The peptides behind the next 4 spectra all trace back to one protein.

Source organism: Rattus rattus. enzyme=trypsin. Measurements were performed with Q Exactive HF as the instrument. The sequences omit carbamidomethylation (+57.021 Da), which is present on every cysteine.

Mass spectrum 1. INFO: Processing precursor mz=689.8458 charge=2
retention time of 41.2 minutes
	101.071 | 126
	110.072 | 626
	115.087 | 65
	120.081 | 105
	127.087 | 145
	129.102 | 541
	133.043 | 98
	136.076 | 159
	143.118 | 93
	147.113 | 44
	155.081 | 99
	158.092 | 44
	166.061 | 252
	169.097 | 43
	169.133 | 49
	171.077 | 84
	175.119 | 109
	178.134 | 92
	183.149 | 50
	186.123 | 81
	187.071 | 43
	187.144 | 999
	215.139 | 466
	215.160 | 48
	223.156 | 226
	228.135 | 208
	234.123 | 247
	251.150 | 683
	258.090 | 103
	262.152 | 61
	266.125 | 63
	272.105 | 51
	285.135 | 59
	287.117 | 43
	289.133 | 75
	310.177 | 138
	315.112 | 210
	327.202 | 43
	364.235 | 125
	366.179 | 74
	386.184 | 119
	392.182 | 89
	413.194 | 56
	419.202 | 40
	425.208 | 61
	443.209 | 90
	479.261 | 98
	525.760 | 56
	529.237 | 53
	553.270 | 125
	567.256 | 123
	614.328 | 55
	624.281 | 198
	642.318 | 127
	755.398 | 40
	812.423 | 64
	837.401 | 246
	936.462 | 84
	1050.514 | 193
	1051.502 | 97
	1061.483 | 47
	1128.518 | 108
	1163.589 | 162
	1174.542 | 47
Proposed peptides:
1. LHLDYIGPCKY - high, 99%
Peak assignments: {"y2": 310.177, "y4": 567.256, "y5": 624.281, "y9": 1128.518, "b2": 251.150, "b3": 364.235, "b4": 479.261, "b5": 642.318, "b6": 755.398, "b7": 812.423, "b9-18": 1051.502, "a2": 223.156, "a5": 614.328, "GPC internal": 315.112, "HLD internal": 366.179, "PCK internal": 386.184, "LDY internal": 392.182, "GPCK internal": 443.209, "HLDY internal": 529.237, "immonium H": 110.072, "immonium C(cam)": 133.043, "immonium Y": 136.076}

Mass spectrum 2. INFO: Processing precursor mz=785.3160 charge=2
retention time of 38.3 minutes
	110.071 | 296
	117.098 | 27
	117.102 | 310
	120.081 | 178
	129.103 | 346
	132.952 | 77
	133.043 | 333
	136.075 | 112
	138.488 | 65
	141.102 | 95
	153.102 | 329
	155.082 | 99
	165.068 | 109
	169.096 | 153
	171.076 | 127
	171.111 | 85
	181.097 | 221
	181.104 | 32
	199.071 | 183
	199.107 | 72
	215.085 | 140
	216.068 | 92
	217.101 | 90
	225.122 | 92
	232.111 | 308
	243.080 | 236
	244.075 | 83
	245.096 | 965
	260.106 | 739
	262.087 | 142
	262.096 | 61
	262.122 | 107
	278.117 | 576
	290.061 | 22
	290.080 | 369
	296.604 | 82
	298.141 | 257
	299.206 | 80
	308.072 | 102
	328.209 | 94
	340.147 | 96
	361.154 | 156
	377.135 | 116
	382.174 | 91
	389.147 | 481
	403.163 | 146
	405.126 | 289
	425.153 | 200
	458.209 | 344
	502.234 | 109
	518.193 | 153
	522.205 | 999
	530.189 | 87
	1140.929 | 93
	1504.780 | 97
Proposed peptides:
1. VCELDESNTPM[Oxidation]CV - fairly high, 90%
2. VCELDESNTP[Oxidation]MCV - very low, 10%
Positional isomers that this scan does not fully resolve.
Peak assignments, assuming the first: {"y2": 278.117, "y3": 425.153, "y4": 522.205, "b2": 260.106, "b3": 389.147, "b4": 502.234, "y4-64": 458.209, "a2": 232.111, "a3": 361.154, "CEL internal": 403.163, "PM[Oxidation]C internal": 405.126, "CELD internal": 518.193, "immonium C(cam)": 133.043}

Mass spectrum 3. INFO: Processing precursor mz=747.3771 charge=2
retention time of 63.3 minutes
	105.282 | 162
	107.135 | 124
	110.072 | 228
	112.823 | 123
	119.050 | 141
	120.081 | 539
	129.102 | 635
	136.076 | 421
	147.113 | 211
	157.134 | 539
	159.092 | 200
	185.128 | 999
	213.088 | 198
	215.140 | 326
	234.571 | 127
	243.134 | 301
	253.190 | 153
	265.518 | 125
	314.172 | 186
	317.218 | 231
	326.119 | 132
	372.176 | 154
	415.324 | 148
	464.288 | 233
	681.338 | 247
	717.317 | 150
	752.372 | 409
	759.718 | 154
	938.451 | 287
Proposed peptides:
1. IALEEWAGCFGIK - high, 99%
Peak assignments: {"y1": 147.113, "y3": 317.218, "y4": 464.288, "y6": 681.338, "y7": 752.372, "y8": 938.451, "b2": 185.128, "y1-18": 129.102, "a2": 157.134, "LE-28 internal": 215.140, "LE internal": 243.134, "ALE internal": 314.172, "LEE internal": 372.176, "immonium F": 120.081, "immonium W": 159.092}

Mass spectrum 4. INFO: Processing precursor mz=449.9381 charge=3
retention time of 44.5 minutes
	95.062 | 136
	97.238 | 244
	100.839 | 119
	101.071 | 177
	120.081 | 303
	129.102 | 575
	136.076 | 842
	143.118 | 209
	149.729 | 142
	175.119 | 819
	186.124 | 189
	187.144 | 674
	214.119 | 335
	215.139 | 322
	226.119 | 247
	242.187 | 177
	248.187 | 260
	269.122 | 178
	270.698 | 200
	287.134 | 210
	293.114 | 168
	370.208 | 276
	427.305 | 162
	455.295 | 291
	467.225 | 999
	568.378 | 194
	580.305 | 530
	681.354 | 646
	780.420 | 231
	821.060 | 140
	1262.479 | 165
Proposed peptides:
1. LKNVLVTLYER - high, 99%
Peak assignments: {"y1": 175.119, "y3": 467.225, "y4": 580.305, "y5": 681.354, "y6": 780.420, "b2": 242.187, "b4": 455.295, "b5": 568.378, "y2-17": 287.134, "NV-28 internal": 186.124, "TL-28 internal": 187.144, "NV internal": 214.119, "TL internal": 215.139, "YE internal": 293.114, "immonium Y": 136.076}

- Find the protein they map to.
  SPARC (Sparc, P16975, Rattus norvegicus).

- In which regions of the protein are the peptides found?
  VCELDESNTPMCV (80-92), LHLDYIGPCKY (139-149), LKNVLVTLYER (169-179), IALEEWAGCFGIK (279-291).

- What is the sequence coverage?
  They cover 48 of 301 residues (16%).